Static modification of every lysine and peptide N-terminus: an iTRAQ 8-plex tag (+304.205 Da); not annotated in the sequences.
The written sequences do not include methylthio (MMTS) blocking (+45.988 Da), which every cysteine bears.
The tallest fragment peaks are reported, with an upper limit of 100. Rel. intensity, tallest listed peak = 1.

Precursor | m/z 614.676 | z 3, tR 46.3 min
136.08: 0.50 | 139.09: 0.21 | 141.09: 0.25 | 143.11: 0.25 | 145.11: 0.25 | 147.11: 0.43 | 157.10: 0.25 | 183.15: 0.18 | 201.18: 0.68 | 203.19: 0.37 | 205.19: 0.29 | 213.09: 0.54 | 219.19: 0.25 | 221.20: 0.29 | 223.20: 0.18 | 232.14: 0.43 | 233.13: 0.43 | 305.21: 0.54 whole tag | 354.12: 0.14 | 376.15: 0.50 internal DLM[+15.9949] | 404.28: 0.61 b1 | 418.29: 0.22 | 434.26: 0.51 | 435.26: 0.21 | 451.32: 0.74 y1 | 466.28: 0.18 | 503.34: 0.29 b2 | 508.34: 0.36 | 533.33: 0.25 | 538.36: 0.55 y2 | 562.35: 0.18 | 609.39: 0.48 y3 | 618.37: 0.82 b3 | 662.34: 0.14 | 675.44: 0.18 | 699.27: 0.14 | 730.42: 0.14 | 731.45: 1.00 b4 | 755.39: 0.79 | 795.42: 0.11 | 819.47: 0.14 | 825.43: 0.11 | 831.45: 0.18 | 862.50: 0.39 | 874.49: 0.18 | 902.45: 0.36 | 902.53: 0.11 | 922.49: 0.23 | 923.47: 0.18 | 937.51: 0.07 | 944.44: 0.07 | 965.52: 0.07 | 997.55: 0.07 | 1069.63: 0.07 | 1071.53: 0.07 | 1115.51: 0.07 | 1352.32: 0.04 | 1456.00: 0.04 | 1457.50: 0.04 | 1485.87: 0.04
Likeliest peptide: VVDLM[+15.9949]AHM[+15.9949]ASK
P(correct): 0.95
Monoisotopic mass: 1841.0001 Da
Backbone bonds with an ion: 7 of 10
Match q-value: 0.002
Protein match: Glyceraldehyde-3-phosphate dehydrogenase (GAPDH, P04406)
Position in protein: 324-334
Taxon: Homo sapiens
Precursor neutral mass: 1841.006 Da
Stretches of unproven order: M5-M8

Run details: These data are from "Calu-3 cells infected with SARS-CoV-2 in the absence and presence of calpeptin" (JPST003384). The sample was prepared from Homo sapiens. Experimental condition: strain: Calu-3; material: cells. Enzymatic digestion was performed using trypsin. For these measurements the instrument was TripleTOF 5600.